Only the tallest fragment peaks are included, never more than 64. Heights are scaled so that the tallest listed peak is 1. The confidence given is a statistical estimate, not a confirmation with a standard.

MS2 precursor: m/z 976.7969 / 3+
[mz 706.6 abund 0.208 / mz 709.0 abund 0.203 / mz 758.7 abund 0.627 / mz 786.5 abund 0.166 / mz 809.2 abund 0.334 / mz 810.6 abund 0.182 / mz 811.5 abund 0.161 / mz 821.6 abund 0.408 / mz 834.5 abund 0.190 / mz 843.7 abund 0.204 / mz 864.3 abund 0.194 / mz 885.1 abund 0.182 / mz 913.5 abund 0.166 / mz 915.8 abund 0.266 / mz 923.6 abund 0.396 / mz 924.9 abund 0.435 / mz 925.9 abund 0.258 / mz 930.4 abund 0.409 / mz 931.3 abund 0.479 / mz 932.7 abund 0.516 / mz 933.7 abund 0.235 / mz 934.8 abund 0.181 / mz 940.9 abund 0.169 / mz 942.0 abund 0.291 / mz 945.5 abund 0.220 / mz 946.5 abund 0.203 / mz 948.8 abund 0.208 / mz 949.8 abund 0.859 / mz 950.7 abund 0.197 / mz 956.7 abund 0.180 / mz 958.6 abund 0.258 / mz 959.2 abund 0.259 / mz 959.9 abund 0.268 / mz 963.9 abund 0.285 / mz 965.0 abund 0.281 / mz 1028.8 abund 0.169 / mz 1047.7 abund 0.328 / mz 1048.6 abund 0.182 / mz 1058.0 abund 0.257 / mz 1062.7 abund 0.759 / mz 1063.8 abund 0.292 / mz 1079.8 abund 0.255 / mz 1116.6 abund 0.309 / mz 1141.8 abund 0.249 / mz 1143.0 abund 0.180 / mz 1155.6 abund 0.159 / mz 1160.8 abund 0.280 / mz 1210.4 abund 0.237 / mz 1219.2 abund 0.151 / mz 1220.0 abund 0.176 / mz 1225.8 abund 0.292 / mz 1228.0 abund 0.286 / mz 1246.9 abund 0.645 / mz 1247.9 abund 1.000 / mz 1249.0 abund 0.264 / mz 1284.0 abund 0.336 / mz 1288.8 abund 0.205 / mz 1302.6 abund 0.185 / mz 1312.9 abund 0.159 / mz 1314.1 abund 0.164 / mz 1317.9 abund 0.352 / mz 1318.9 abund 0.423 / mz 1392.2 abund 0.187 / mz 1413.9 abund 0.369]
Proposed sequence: VVGDSQNTM(+15.99)VLQQVTSYLQDDVESEK (90%)
Modified residues: oxidation on M9
Formula: C122H198N32O49S
Error: -0.6 ppm
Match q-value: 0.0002
Precursor neutral mass: 2927.369 Da
Order not shown by the fragments: V1-V10, Q13-V14, D21-E23, S24-K26
Labelled peaks: 706.6 y6 | 821.6 y7 | 949.8 y8 | 1062.7 y9 | 1225.8 y10 | 1312.9 y11 | 1413.9 y12 | 885.1 y15++ | 1047.7 b10 | 1160.8 b11 | 1288.8 b12 | 758.7 b14++ | 809.2 b15++ | 1284.0 b23++ | 950.7 y8 M+1 | 1048.6 b10 M+1 | 1063.8 y9 M+1 | 1314.1 y11 M+1

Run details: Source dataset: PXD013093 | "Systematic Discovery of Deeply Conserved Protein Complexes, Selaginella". Source organism: Selaginella moellendorffii. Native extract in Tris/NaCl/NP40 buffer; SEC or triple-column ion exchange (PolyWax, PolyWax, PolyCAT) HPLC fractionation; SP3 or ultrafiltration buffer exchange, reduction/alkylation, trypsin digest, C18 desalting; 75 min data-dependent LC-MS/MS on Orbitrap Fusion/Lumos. The sample: run type: fraction series; material: green tissue; extract: native protein extract, size exclusion chromatography; fraction: SEC fraction 12. The peptides result from digestion with trypsin. Data were collected on Orbitrap Fusion Lumos. MS2 resolution: low (0.5 m/z tolerance).